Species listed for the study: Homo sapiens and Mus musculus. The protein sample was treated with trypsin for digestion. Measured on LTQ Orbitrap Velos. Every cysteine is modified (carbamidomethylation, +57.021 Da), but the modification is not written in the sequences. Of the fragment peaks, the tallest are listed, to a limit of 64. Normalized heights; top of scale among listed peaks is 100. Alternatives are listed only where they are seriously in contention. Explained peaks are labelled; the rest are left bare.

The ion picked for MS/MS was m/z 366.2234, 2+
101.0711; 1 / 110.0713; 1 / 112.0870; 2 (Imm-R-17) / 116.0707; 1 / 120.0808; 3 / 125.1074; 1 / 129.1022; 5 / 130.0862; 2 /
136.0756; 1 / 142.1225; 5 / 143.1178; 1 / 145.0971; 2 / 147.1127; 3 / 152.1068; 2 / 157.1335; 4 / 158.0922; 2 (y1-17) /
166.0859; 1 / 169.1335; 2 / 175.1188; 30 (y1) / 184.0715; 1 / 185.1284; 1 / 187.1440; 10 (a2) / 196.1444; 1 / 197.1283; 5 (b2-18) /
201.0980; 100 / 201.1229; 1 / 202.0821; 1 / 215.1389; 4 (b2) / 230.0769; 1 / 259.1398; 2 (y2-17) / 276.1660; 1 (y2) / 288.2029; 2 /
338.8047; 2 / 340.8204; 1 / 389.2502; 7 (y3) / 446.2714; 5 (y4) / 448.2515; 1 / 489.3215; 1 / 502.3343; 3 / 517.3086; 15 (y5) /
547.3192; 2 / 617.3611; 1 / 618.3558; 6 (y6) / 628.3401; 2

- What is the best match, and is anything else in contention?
  LTAGLTR
Probability correct: 0.99

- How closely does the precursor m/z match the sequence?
  m/z calculated: 366.2241. Resulting error: -2.0 ppm.